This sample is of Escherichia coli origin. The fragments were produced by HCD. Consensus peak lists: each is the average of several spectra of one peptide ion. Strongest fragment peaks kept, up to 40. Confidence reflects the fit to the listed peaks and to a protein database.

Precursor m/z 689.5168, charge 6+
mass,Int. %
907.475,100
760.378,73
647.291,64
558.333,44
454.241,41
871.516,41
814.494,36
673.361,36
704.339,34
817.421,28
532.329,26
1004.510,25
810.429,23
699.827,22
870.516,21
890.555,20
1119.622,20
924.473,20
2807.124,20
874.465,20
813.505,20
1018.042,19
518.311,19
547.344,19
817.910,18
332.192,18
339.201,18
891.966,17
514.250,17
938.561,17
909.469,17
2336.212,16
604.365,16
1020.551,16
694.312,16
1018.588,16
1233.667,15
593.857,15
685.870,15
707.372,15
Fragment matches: y(5)+ 558.33, y(6)+ +D 673.36, y(7)+ +H 810.43, y(8)+ +P 907.48, y(8)++ 454.24, y(9)+ +L 1020.55, y(10)+ +V 1119.62, y(11)+ +N 1233.67, y(12)++ +H 685.87, b(7)+ 704.34, b(8)+ +I 817.42, internal PAIG 339.20
Top hit: MFSPAIGIVEDPVTGNANGPMGAWLVHHNVLPHDGNVLR
Confidence: 90%
Chemical formula: C184H283N53O52S2; Calculated monoisotopic mass: 4131.0571 Da; Bond coverage: 10 of 38; Residues whose order the peaks leave open: M1-G7, V9-H27, G35-R39